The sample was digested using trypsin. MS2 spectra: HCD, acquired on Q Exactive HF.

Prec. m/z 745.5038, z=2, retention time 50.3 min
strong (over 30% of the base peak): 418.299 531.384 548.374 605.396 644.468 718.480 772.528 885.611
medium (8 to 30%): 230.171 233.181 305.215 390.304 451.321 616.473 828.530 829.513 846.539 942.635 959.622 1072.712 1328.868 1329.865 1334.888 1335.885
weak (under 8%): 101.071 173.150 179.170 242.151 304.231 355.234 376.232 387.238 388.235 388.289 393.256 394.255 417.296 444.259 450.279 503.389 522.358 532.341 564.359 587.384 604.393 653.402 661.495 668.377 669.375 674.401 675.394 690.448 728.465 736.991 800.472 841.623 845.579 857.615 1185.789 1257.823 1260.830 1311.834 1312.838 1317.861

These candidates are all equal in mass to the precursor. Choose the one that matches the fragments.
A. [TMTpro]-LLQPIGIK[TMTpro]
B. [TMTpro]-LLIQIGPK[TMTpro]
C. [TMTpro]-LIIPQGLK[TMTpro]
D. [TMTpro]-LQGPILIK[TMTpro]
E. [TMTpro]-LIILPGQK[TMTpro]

[TMTpro]-LLIQIGPK[TMTpro], labeled B. Count of matched b and y ions: 5 for A, 13 for B, 7 for C, 3 for D and 7 for E.

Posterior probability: 99%
Interpreted peaks: 101.071 is Q immonium, 242.151 is internal IQ, 305.215 is cleaved tag, 355.234 is internal LIQ, 390.304 is a1, 418.299 is b1, 451.321 is y1, 503.389 is a2, 531.384 is b2, 548.374 is y2, 587.384 is y3-H2O, 605.396 is y3, 616.473 is a3, 644.468 is b3, 718.480 is y4, 736.991 is precursor-NH3^2, 772.528 is b4, 829.513 is y5-NH3, 846.539 is y5, 857.615 is a5, 885.611 is b5, 942.635 is b6, 959.622 is y6, 1072.712 is y7